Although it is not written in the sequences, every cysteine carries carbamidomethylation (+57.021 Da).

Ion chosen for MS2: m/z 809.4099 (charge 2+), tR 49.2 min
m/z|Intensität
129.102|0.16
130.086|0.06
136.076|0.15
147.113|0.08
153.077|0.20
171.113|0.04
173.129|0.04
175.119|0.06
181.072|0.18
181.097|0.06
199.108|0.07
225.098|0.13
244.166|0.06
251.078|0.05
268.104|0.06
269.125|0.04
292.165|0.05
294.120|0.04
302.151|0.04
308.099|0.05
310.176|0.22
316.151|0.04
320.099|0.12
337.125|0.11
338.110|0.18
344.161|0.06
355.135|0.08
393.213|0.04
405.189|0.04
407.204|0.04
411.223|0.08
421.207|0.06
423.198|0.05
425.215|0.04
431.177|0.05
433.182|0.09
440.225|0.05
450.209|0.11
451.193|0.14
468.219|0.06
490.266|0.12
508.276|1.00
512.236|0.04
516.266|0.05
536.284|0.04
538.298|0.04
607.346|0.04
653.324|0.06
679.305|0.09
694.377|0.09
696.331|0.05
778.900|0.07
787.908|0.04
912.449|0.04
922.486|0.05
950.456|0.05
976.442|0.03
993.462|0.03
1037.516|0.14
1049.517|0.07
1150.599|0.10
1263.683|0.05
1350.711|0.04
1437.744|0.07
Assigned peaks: 508.276 y4; 310.176 y2; 153.077 a1; 181.072 b1; 129.102 y1-H2O; 136.076 immonium Y; 1037.516 y9; 490.266 y4-H2O; 337.125 b3-H2O; 450.209 b4-H2O; 1150.599 y10; 694.377 y6; 147.113 y1; 355.135 b3; 411.223 y3; 199.108 internal PT; 1437.744 y13; 130.086 y1-NH3; 181.097 internal PT-H2O; 268.104 b2; 468.219 b4; 696.331 b6; 922.486 y8; 1263.683 y11; 431.177 internal DIDS; 440.225 a4; 292.165 y2-H2O; 607.346 y5; 1350.711 y12; 316.151 internal IDS; 393.213 y3-H2O; 171.113 internal PT-CO; 993.462 b9-H2O
Best match: [+43.0058]-HSSLIDIDSVPTYK (confident, 99%)
Mods: carbamylation on the N-terminus
Calculated mass: 1616.8046 Da
Share of listed intensity explained: 66%
Bonds covered: 12 of 13
From protein: RAS guanyl-releasing protein 2 (RASGRP2, Q7LDG7)
Protein positions: 115-128
Order not shown by the fragments: I7-D8

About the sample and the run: The origin of the sample is Homo sapiens. Sample conditions: clinical group: histologically normal; time: adult; material: natural killer cells; extract: basic reversed-phase peptide fractionation; method: basic reversed-phase fractionation, LTQ Orbitrap Elite; fraction: 09. The enzyme used for digestion was trypsin. The fragments were produced by HCD.